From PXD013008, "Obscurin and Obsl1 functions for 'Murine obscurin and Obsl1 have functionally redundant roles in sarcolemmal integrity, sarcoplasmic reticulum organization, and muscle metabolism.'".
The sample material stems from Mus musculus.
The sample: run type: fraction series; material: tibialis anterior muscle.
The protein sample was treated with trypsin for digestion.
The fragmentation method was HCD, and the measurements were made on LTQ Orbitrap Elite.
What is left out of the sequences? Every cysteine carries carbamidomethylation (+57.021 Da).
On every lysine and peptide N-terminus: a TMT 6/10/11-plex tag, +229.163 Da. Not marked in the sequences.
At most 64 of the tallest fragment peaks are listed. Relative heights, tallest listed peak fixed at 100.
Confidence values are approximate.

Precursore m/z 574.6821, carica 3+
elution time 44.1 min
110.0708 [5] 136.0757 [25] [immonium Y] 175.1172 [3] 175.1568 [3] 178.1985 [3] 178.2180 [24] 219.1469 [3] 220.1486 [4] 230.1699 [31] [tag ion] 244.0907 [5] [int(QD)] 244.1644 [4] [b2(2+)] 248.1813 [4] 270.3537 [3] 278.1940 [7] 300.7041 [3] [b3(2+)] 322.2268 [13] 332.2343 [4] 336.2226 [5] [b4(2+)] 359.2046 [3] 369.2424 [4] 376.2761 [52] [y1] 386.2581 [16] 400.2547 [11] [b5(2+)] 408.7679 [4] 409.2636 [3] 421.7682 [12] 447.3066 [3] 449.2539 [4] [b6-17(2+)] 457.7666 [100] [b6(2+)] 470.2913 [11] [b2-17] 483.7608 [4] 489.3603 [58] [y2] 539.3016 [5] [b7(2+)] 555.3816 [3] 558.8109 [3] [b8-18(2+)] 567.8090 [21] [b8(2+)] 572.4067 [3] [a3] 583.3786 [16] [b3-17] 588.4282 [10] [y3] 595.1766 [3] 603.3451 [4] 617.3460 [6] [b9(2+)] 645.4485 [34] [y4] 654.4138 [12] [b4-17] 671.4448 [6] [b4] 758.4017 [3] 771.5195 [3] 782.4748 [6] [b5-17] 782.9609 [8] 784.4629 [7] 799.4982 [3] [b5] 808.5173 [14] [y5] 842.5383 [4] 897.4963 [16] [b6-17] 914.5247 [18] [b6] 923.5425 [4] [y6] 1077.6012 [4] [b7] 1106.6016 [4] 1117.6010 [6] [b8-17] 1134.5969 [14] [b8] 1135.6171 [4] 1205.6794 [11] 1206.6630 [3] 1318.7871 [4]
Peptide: RTIAQDYGVLK
Posterior probability: 99%
Modifications: only the fixed ones | Molecular formula: C72[13C]8H134N18[15N]2O21 | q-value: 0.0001 | Protein: Peroxiredoxin-1 (Prdx1, P35700) | Protein's organism: Mus musculus | Measured neutral mass: 1721.024 Da | Order not shown by the fragments: R1-T2